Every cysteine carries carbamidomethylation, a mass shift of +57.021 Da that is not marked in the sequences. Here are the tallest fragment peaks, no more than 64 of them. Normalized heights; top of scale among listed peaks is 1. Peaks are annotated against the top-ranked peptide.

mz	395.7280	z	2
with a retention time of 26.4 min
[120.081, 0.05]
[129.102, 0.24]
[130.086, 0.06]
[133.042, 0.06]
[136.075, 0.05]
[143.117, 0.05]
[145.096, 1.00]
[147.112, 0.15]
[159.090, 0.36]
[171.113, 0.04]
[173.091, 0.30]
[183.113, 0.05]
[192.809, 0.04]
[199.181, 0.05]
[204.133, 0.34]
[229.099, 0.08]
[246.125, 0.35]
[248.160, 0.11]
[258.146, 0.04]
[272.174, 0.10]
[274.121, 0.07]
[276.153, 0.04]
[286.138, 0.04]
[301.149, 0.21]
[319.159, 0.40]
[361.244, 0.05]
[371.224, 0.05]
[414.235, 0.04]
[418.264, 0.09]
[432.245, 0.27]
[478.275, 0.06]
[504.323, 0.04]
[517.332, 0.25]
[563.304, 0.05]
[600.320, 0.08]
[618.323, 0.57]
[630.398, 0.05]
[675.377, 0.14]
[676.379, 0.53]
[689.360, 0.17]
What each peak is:
- y_1, 147.112
- y_2, 248.160
- y_3, 361.244
- y_4, 418.264
- y_5, 517.332
- b_2, 274.121
- y_1-H2O, 129.102
- y_1-NH3, 130.086
- a_1, 133.042
- a_2, 246.125
Candidate: CIVGLTK
Match confidence: 0.98
Not ruled out: -
Molecular formula: C34H63N9O10S | Error: -0.5 ppm | Backbone bonds with an ion: 5 of 6 | Protein match: Chromobox protein homolog hpl-2 (hpl-2, G5EDE2) | Location: 119-125 | Protein's organism: Caenorhabditis elegans | Precursor neutral mass: 789.441 Da | Order not shown by the fragments: C1-I2

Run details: The sample under study is from Caenorhabditis elegans. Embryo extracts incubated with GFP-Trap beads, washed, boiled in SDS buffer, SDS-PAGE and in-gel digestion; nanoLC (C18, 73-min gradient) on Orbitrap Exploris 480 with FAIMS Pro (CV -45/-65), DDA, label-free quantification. Experimental condition: material: embryos; treatment: heat stress (26 °C); extract: GFP-Trap immunoprecipitation. The enzyme used for digestion was trypsin. Tandem mass spectra were obtained on Orbitrap Exploris 480 by means of HCD fragmentation.